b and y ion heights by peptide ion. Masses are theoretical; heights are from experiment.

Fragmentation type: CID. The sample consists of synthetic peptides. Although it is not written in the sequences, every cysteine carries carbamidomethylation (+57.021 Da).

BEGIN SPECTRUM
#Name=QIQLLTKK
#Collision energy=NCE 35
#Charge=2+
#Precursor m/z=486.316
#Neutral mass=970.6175
147.11:0.16 y1
242.15:0.20 b2
275.21:0.14 y2
365.74:0.11 y6++
370.21:0.11 b3
376.26:0.45 y3
413.26:0.09 b7++
422.29:0.13 y7++
489.34:0.06 y4
596.38:0.14 b5
602.42:0.39 y5
697.42:0.13 b6
730.48:1.00 y6
825.52:0.16 b7
843.57:0.13 y7
END SPECTRUM

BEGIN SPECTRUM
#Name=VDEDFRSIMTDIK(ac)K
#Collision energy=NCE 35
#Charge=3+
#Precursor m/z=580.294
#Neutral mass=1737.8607
215.10:0.11 b2
215.65:0.01 y3++
317.22:0.02 y2
323.69:0.02 y5++
344.15:0.03 b3
381.67:0.02 b6++
389.21:0.07 y6++
425.19:0.01 b7++
430.30:0.07 y3
445.75:0.01 y7++
459.17:0.12 b4
481.73:0.31 b8++
489.27:0.02 y8++
545.33:0.08 y4
547.25:0.11 b9++
567.32:0.05 y9++
597.78:0.02 b10++
606.24:0.01 b5
640.86:0.24 y10++
646.38:0.25 y5
655.29:0.04 b11++
698.37:0.21 y11++
762.89:1.00 y12++
777.42:0.40 y6
796.88:0.03 b13++
820.40:0.54 y13++
849.37:0.03 b7
890.50:0.01 y7
962.46:0.08 b8
977.53:0.01 y8
1093.50:0.02 b9
END SPECTRUM

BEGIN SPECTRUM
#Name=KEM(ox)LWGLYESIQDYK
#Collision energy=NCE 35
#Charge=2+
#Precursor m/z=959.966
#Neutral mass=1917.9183
310.18:0.26 y2
425.20:0.11 y3
518.26:0.07 b4
553.26:0.11 y4
666.35:0.11 y5
704.34:0.22 b5
753.38:0.37 y6
761.37:0.04 b6
874.45:0.26 b7
882.42:0.30 y7
895.92:0.07 y14++
1037.51:0.15 b8
1045.48:0.63 y8
1158.57:0.19 y9
1166.56:0.22 b9
1215.59:1.00 y10
1253.59:0.07 b10
1366.67:0.15 b11
1401.67:0.44 y11
1494.73:0.11 b12
1514.75:0.11 y12
1609.76:0.48 b13
1661.79:0.07 y13
1772.82:0.07 b14
1790.83:0.04 y14
END SPECTRUM

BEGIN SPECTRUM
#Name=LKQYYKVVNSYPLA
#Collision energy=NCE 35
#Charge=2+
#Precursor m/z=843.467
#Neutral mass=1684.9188
300.19:0.40 y3
370.24:0.04 b3
463.26:0.10 y4
533.31:0.03 b4
550.29:0.02 y5
568.83:0.01 b9++
577.32:0.01 y10++
612.34:0.03 b10++
658.85:0.02 y11++
664.33:0.06 y6
693.87:0.10 b11++
696.37:0.12 b5
722.88:0.02 y12++
742.40:0.16 b12++
763.40:0.08 y7
786.92:0.09 y13++
798.94:0.61 b13++
824.47:0.08 b6
862.47:0.01 y8
923.53:0.13 b7
990.56:0.10 y9
1022.60:0.29 b8
1136.65:0.13 b9
1153.63:0.07 y10
1223.68:0.12 b10
1316.69:0.09 y11
1386.74:1.00 b11
1444.75:0.10 y12
END SPECTRUM

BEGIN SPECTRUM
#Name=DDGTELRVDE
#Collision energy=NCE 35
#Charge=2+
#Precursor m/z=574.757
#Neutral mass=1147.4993
231.06:0.13 b2
263.09:0.24 y2
288.08:0.08 b3
362.16:0.16 y3
380.70:0.03 y6++
389.13:0.24 b4
443.72:0.08 b8++
459.73:0.24 y8++
501.23:0.29 b9++
517.24:0.11 y9++
518.17:0.84 b5
631.26:1.00 b6
760.38:0.74 y6
787.36:0.42 b7
861.43:0.13 y7
886.43:0.55 b8
918.45:0.32 y8
1001.45:0.34 b9
END SPECTRUM

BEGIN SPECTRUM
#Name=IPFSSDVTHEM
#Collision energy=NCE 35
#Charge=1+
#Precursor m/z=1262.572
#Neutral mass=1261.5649
416.16:0.07 y3
517.21:0.07 y4
616.28:0.07 y5
647.30:0.10 b6
731.30:0.06 y6
746.37:0.10 b7
818.33:0.08 y7
847.42:0.08 b8
905.37:0.32 y8
984.48:0.45 b9
1052.44:0.26 y9
1113.52:1.00 b10
1149.49:0.20 y10
END SPECTRUM

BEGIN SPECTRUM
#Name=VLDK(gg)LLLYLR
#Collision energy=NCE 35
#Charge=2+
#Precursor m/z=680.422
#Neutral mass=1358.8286
213.16:0.02 b2
288.20:0.25 y2
328.19:0.03 b3
395.76:0.01 y6++
451.27:1.00 y3
455.29:0.01 b7++
516.83:0.15 y7++
564.35:0.79 y4
570.32:0.15 b4
574.35:0.52 y8++
630.89:0.14 y9++
683.41:0.01 b5
790.52:0.38 y6
796.49:0.47 b6
909.58:0.64 b7
1032.66:0.08 y7
1072.64:0.26 b8
1147.68:0.18 y8
1185.72:0.24 b9
END SPECTRUM

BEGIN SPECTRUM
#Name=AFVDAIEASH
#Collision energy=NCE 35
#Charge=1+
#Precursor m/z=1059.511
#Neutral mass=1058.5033
314.15:0.16 y3
433.21:0.18 b4
443.19:0.64 y4
504.25:0.38 b5
556.27:0.30 y5
617.33:0.48 b6
627.31:0.94 y6
742.34:0.46 y7
746.37:0.80 b7
817.41:1.00 b8
841.41:0.32 y8
904.44:0.98 b9
988.47:0.04 y9
END SPECTRUM

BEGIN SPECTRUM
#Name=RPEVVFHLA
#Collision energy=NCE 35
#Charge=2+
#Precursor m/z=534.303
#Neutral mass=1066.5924
203.14:0.02 y2
254.16:0.02 b2
340.20:0.03 y3
383.20:0.01 b3
433.24:1.00 b7++
482.27:0.02 b4
487.27:0.02 y4
489.78:0.50 b8++
581.34:0.05 b5
586.33:0.01 y5
728.41:0.33 b6
865.47:0.12 b7
911.50:0.01 y8
END SPECTRUM

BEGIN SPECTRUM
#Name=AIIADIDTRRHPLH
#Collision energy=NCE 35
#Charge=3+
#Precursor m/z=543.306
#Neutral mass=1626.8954
185.13:0.03 b2
298.21:0.02 b3
369.25:0.04 b4
408.24:0.02 y6++
458.76:0.05 y7++
484.28:0.07 b5
485.27:0.04 b9++
572.82:0.06 y9++
597.36:0.01 b6
630.33:0.09 y10++
631.85:0.04 b11++
665.85:0.36 y11++
712.39:0.01 b7
722.39:1.00 y12++
736.92:0.11 b13++
END SPECTRUM

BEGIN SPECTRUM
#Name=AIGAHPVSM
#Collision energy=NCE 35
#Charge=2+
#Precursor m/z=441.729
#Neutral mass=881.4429
150.06:0.07 y1
185.13:0.23 b2
237.09:0.14 y2
242.15:0.02 b3
313.19:0.03 b4
349.67:0.02 y7++
367.20:0.04 b8++
406.21:0.05 y8++
433.21:0.15 y4
450.25:0.04 b5
547.30:0.01 b6
570.27:0.04 y5
641.31:0.02 y6
646.37:0.19 b7
698.33:1.00 y7
733.40:0.16 b8
811.41:0.01 y8
END SPECTRUM

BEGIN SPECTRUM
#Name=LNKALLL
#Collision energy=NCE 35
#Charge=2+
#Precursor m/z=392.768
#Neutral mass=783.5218
132.10:0.38 y1
228.13:0.20 b2
245.19:0.30 y2
270.68:0.02 b5++
279.20:0.04 y5++
327.22:0.30 b6++
336.23:0.10 y6++
356.23:0.05 b3
358.27:0.04 y3
427.27:0.05 b4
429.31:0.05 y4
540.35:0.35 b5
557.40:0.56 y5
653.43:1.00 b6
671.45:0.33 y6
END SPECTRUM

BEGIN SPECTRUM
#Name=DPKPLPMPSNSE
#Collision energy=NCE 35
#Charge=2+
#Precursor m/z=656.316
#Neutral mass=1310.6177
213.09:0.02 b2
235.09:0.04 y2
324.69:0.01 b6++
341.18:0.11 b3
349.14:0.02 y3
436.17:0.07 y4
438.23:0.02 b4
533.22:1.00 y5
539.27:0.04 b10++
550.28:0.06 y10++
551.32:0.45 b5
582.79:0.39 b11++
598.80:0.42 y11++
648.37:0.32 b6
664.26:0.19 y6
761.31:0.54 y7
779.41:0.80 b7
874.40:0.02 y8
876.46:0.02 b8
963.50:0.06 b9
971.45:0.38 y9
1077.54:0.08 b10
1099.55:0.02 y10
1164.57:0.03 b11
END SPECTRUM

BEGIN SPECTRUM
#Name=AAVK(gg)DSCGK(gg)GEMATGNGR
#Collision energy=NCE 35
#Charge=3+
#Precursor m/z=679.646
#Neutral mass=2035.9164
232.14:0.02 y2
242.15:0.05 b3
300.16:0.01 b5++
346.18:0.06 y3
403.20:0.42 y4
423.69:0.01 b7++
446.70:0.02 y9++
452.20:0.02 b8++
484.29:0.28 b4
504.25:0.75 y5
567.77:0.09 y10++
573.27:0.72 b9++
575.29:0.84 y6
596.28:0.27 y11++
599.31:0.35 b5
601.78:0.19 b10++
666.30:0.51 b11++
686.35:0.04 b6
706.33:0.68 y7
719.81:0.31 y13++
731.82:0.58 b12++
767.34:0.60 b13++
777.33:0.75 y14++
817.87:0.27 b14++
835.37:0.16 y8
846.38:0.20 b7
892.39:0.59 y9
898.39:1.00 y15++
903.40:0.11 b8
931.91:0.02 b17++
947.93:0.28 y16++
1145.54:0.05 b9
1331.60:0.01 b11
END SPECTRUM